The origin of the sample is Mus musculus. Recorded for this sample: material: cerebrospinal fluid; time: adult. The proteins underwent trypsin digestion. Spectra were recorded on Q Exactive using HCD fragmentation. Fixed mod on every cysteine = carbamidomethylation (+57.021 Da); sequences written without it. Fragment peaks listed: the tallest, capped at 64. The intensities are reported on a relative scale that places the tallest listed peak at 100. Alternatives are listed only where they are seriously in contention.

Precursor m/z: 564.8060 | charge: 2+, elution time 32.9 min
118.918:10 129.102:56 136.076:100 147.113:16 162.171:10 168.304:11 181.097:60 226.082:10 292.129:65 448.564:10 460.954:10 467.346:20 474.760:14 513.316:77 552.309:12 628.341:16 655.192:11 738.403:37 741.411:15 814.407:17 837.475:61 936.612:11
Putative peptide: YQVSVNKYK
Assignment confidence: 0.99
PTMs: none | Formula: C52H81N13O15 | Error: -0.1 ppm | Bond coverage: 4 of 8 | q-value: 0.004 | Protein match: Fibrinogen beta chain (Fgb, Q8K0E8) | Observed mass: 1127.597 Da | Stretches of unproven order: Y1-Q2, S4-V5, N6-Y8
Identified fragments:
- imm(Y), 136.076
- b2, 292.129
- y7, 837.475
- y1-H2O, 129.102
- y6, 738.403
- y1, 147.113
- y8-NH3++, 474.760
- y4, 552.309